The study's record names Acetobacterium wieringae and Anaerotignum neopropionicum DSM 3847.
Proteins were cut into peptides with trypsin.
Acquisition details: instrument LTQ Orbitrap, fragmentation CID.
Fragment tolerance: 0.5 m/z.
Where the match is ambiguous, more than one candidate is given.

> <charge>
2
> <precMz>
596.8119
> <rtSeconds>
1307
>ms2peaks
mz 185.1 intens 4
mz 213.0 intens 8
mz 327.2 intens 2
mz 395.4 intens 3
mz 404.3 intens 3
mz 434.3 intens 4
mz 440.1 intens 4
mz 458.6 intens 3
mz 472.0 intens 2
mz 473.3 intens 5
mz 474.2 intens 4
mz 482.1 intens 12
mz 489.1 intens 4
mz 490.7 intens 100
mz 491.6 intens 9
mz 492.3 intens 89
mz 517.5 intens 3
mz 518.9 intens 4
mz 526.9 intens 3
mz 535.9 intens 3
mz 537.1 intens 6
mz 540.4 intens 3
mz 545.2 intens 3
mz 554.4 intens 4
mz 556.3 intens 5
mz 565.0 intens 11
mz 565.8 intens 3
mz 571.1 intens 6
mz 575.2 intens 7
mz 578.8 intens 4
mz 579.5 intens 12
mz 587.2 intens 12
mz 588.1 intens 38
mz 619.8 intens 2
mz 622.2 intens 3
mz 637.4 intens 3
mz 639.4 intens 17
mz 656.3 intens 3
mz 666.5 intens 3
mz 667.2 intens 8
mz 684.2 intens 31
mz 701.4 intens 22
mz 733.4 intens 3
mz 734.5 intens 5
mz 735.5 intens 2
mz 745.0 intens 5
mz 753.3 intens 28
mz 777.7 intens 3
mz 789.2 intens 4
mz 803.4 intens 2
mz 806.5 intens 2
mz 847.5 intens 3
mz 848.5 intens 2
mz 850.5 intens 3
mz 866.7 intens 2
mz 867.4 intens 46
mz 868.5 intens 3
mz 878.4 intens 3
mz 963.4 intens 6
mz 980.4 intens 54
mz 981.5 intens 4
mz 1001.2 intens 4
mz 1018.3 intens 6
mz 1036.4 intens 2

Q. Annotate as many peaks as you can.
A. y4 (492.3) | y5 (639.4) | y6 (753.3) | y7 (867.4) | y8 (980.4) | y8 2+ (490.7) | b2 (213.0) | b4 (440.1) | b5 (554.4) | b6 (701.4) | y8-NH3 (963.4) | a2 (185.1) | p-H2O 2+ (588.1) | y7 isotope (868.5) | y8 isotope (981.5)

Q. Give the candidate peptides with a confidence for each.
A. LVLNNM(ox)PGYR 99%

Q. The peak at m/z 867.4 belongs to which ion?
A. The signal at m/z 867.4 corresponds to y7, namely the last 7 residues (NNMPGYR), charge 1+.

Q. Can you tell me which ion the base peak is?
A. Assignment for m/z 490.7: y8 2+, i.e. the last 8 residues (LNNMPGYR), charge 2+.

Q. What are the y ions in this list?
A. y4, y5, y6, y7 and y8.